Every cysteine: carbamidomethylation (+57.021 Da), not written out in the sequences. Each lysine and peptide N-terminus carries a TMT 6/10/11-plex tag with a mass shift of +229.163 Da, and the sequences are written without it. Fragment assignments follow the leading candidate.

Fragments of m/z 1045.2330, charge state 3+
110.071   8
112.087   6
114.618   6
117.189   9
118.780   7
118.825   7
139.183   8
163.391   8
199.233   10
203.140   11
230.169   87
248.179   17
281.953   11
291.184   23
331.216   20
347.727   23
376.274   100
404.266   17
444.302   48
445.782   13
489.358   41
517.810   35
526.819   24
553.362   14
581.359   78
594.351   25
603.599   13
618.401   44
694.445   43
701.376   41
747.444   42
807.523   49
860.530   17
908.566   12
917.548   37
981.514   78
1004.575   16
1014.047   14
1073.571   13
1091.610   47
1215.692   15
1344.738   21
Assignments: {"y1 +K": 376.274, "y2 +I": 489.358, "y3 +E": 618.401, "y4 +E": 747.444, "y5 +L": 860.530, "y6 +G": 917.548, "y7 +S": 1004.575, "y8 +S": 1091.610, "b1 +T": 331.216, "b2 +I": 444.302, "b3 +H": 581.359, "b3++": 291.184, "b4 +L": 694.445, "b4++": 347.727, "b5 +L": 807.523, "b5++": 404.266, "b6 +T": 908.566, "b8++ +SG": 526.819, "b9 +Y": 1215.692, "b10 +E": 1344.738, "b11++ +G": 701.376, "b6-H2O++": 445.782, "b8-H2O++": 517.810, "a3": 553.362, "Imm-H": 110.071, "intact tag": 230.169}
Putative peptide: TIHLLTSGYEGLGNTQQSSGLEEIK - 99%
Elemental formula: C131[13C]8H227N33[15N]2O46
Cleavages seen: 18 of 24
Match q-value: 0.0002
Protein's organism: Mus musculus
Observed mass: 3132.677 Da
Order not fixed by the main ion series: S7-G8, L12-Q17

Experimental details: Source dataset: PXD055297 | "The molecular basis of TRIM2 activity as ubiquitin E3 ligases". Species listed for the study: Homo sapiens and Mus musculus. The sample: method: TMT isobaric labelling, high pH reversed-phase fractionation, nanoLC-MS/MS DDA; fraction: fraction 3. The protease here was trypsin. Fragmentation was carried out by HCD.